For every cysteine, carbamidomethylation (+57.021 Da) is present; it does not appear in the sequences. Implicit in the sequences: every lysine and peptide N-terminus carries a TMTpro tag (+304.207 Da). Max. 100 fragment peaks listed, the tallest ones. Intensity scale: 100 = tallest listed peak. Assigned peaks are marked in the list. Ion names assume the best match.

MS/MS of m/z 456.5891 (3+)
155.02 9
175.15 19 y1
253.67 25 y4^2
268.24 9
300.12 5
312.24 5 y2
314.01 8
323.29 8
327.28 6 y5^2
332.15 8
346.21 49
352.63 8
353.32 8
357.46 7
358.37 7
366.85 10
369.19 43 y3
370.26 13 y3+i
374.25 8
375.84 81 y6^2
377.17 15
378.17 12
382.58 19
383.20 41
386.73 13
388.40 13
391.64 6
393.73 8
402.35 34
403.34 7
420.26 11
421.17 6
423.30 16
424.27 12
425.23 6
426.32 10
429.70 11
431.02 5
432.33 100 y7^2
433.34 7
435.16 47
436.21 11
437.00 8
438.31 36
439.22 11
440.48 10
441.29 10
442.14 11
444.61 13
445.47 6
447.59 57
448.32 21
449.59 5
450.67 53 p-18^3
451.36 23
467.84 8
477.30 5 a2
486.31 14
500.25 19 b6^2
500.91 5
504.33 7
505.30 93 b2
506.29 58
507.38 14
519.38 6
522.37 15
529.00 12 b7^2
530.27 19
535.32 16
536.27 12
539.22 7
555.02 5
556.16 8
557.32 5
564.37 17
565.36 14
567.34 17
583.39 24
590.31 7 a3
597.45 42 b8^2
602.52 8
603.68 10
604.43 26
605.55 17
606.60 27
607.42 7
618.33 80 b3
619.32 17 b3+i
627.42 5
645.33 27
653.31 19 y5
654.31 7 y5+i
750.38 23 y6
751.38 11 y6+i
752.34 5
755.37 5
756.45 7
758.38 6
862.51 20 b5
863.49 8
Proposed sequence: AELPFHGHR
Match confidence: high, 99%
Theoretical neutral mass: 1366.7431 Da
Precursor error: +1.8 ppm
Intensity explained: 39%
Bond coverage: 7 of 8
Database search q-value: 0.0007
Measured neutral mass: 1366.745 Da
Residues whose order the peaks leave open: A1-E2

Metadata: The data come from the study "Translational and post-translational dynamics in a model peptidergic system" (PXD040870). Organism(s): Rattus norvegicus. Conditions of this sample: strain: Sprague Dawley; material: supraoptic nucleus (neuronal cell bodies); group: treatments mixed within TMT plex: control and 48 h water deprivation; fraction: 12. Cleavage enzyme: trypsin. How were the spectra acquired? On Orbitrap Fusion Lumos, using CID. Fragment tolerance: 0.5 m/z.